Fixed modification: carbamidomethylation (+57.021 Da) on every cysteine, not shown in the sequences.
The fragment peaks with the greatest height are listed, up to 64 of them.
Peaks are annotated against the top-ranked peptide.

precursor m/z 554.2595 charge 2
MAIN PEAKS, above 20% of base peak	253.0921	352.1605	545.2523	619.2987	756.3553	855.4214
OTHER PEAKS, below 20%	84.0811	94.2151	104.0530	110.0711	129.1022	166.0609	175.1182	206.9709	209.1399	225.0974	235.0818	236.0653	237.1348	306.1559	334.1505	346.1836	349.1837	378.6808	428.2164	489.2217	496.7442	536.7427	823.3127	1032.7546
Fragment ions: 110.0711 is immonium H, 175.1182 is y1, 209.1399 is int HV-CO, 225.0974 is a2, 235.0818 is b2-H2O, 237.1348 is int HV, 253.0921 is b2, 334.1505 is b3-H2O, 346.1836 is y3, 352.1605 is b3, 378.6808 is y6^2+, 428.2164 is y7^2+, 489.2217 is b4, 496.7442 is y8^2+, 545.2523 is precursor-H2O^2+, 619.2987 is y5, 756.3553 is y6, 855.4214 is y7
First choice: DHVHCLGNR [almost certain, 99%]
Mods: only the fixed ones
Molecular formula: C44H70N18O14S
Error: +0.4 ppm
Organism: Homo sapiens
Precursor neutral mass: 1106.504 Da
Residues whose order the peaks leave open: C5-L6, G7-N8

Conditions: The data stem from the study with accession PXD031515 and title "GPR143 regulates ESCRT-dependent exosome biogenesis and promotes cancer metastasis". The sample is from Homo sapiens. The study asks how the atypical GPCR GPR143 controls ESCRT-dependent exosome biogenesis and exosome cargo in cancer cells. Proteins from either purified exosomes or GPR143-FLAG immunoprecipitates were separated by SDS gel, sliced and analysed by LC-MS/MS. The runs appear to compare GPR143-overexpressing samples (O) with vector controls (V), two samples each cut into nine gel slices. Instrument of acquisition: Q Exactive.